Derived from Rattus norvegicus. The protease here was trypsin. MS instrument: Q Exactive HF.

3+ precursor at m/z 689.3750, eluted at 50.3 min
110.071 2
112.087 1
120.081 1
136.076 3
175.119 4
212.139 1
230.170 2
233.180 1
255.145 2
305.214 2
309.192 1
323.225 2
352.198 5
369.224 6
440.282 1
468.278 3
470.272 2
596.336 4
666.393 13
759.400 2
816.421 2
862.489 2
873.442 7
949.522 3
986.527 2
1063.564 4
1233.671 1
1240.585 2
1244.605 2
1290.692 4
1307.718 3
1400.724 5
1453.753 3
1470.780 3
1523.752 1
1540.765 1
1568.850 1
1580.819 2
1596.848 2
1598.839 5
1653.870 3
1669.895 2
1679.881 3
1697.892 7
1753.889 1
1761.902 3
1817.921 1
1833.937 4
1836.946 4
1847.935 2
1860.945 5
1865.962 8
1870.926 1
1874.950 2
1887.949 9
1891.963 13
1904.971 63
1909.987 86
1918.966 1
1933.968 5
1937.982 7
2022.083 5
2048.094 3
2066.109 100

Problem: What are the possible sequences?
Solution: (tmtpro)-YQYGGLNSGRPVTPPR (99%)

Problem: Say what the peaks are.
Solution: 112.09 (Imm-R-NH3), 136.08 (Imm-Y), 175.12 (y1), 255.15 (y2-NH3), 305.21 (whole tag), 352.20 (y3-NH3), 369.22 (y3), 440.28 (a1), 468.28 (b1), 470.27 (y4), 596.34 (b2), 666.39 (y6), 759.40 (b3), 816.42 (b4), 862.49 (y8-NH3), 873.44 (b5), 949.52 (y9-NH3), 986.53 (b6), 1063.56 (y10-NH3), 1233.67 (y12-NH3), 1290.69 (y13-NH3), 1307.72 (y13), 1400.72 (b10), 1453.75 (y14-NH3), 1470.78 (y14), 1568.85 (a12), 1580.82 (y15-H2O), 1596.85 (b12), 1598.84 (y15), 1669.90 (a13), 1679.88 (b13-H2O), 1697.89 (b13), 2066.11 (parent)

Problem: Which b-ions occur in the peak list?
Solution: b1, b2, b3, b4, b5, b6, b10, b12 and b13.

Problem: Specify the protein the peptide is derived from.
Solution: Serine/threonine-protein phosphatase PP1-beta catalytic subunit (Ppp1cb, P62142), residues 304 to 319; the same sequence is also encoded elsewhere (other genes: 1).